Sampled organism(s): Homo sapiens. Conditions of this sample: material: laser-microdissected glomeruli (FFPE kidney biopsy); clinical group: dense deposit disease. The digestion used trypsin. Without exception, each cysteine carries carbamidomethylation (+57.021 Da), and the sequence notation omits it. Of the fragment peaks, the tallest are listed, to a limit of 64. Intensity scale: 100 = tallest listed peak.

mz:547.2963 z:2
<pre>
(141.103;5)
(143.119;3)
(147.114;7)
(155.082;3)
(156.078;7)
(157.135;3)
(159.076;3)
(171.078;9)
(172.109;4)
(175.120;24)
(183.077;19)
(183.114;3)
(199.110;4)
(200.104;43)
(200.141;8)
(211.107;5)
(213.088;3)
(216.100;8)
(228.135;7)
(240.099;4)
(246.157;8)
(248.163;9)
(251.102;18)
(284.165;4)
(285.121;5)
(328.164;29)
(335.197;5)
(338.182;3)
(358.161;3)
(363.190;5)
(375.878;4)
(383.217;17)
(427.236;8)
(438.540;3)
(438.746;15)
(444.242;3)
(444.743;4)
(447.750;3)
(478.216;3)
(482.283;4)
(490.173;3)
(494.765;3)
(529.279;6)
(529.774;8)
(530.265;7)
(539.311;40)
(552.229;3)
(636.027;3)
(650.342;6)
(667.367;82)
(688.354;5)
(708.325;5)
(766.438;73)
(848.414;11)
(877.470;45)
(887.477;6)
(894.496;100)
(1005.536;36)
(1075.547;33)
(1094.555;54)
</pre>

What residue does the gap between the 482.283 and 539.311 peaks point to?
Peak-to-peak difference 57.028; matches glycine (G), residue mass 57.021.

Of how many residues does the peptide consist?
It contains 10 residues.

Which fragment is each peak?
175.120	y1 +R
246.157	y2 +A
383.217	y3 +H
482.283	y4 +V
539.311	y5 +G
667.367	y6 +Q
766.438	y7 +V
894.496	y8 +Q
447.750	y8++
200.104	b2 +AQ
328.164	b3 +Q
427.236	b4 +V
650.342	y6-NH3
877.470	y8-NH3
1005.536	y9-NH3
183.077	b2-NH3
172.109	a2
200.141	internal QV-CO
228.135	internal QV

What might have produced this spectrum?
AQQVQGVHAR
Chance of being right: 99%
Other possibilities: -